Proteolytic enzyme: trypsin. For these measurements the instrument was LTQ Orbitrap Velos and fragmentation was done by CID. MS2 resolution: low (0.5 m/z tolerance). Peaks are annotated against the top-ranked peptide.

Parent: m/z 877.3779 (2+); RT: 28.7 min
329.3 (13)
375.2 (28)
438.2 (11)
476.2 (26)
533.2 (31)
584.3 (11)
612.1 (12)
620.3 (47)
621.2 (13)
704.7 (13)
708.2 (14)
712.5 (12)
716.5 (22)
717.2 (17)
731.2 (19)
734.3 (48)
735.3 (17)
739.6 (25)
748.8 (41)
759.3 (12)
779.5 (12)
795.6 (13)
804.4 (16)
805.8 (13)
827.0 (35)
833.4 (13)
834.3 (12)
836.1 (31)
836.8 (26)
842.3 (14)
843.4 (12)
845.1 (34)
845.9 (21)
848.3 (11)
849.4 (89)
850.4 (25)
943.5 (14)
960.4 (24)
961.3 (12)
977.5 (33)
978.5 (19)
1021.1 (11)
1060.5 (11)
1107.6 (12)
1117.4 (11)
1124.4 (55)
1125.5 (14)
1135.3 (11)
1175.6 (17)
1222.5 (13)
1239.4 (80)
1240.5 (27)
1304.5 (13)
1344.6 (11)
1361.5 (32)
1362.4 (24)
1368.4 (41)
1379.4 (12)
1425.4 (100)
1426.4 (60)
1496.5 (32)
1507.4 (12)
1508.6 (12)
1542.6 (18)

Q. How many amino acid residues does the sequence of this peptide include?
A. 17 residues in total.

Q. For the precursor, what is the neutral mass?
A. Using (m/z − 1.00728) × 2, the mass is 1752.741 Da.

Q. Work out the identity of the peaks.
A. y3 +YGK(+8.01) at 375.2 | y4 +T at 476.2 | y5 +G at 533.2 | y7 +NS at 734.3 | y8 +D at 849.4 | y9 +Q at 977.5 | y10 +M(+15.99) at 1124.4 | y11 +D at 1239.4 | y12 +E at 1368.4 | y13 +G at 1425.4 | y14 +A at 1496.5 | y14²⁺ at 748.8 | y16²⁺ +GV at 827.0 | b14 at 1379.4 | b15 +Y at 1542.6 | y7-NH3 at 717.2 | b7-H2O at 612.1 | b8-H2O at 759.3 | b14-H2O at 1361.5 | y6 or y11²⁺ at 620.3 | y7 iso1 at 735.3 | y8 iso1 at 850.4 | y9 iso1 at 978.5 | y10 iso1 at 1125.5 | y11 iso1 at 1240.5 | y13 iso1 at 1426.4

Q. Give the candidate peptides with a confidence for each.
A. TGVAGEDM(+15.99)QDNSGTYGK(+8.01) - secure, 99%

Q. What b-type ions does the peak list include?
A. b14 and b15.

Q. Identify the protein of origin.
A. Protein kinase C delta type (PRKCD, Q05655), residues 320 to 336.

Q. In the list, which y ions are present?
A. y3, y4, y5, y7, y8, y9, y10, y11, y12, y13, y14 and y16.